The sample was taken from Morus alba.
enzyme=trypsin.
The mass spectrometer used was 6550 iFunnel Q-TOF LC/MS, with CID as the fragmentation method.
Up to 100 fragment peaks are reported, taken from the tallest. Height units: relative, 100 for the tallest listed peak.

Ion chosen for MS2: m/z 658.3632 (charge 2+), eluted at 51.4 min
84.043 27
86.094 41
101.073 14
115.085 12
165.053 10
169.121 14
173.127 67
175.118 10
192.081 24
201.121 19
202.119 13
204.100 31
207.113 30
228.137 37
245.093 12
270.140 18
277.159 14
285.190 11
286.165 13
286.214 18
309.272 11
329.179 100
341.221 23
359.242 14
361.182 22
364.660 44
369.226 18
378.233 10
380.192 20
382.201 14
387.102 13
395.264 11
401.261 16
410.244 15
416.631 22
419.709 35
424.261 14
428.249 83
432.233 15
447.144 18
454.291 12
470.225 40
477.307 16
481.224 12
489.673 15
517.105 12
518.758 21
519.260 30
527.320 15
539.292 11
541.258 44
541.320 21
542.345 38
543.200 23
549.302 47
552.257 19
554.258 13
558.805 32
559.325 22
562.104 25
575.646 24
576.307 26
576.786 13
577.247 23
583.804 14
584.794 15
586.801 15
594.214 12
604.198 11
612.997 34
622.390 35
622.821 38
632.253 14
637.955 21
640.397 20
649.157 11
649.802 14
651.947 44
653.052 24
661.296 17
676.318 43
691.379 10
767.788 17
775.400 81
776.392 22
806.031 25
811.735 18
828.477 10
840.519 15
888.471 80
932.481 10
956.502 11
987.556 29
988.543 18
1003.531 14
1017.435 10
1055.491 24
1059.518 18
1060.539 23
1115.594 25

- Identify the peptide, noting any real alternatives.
  1. SIQVIVVTDGER (confident, 99%)

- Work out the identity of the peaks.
  b3 = 329.18; b4 = 428.25; y7 = 775.40; y8 = 888.47; a2 = 173.13; y10-18^2 = 549.30; y6 = 676.32; imm. L/I = 86.09; b6-18 = 622.39; y9 = 987.56; imm. E-18 = 84.04; y10 = 1115.59; y5 = 577.25; y3 = 361.18; b5 = 541.32; b6 = 640.40; b2 = 201.12; b4-18 = 410.24; b8 = 840.52; y1 = 175.12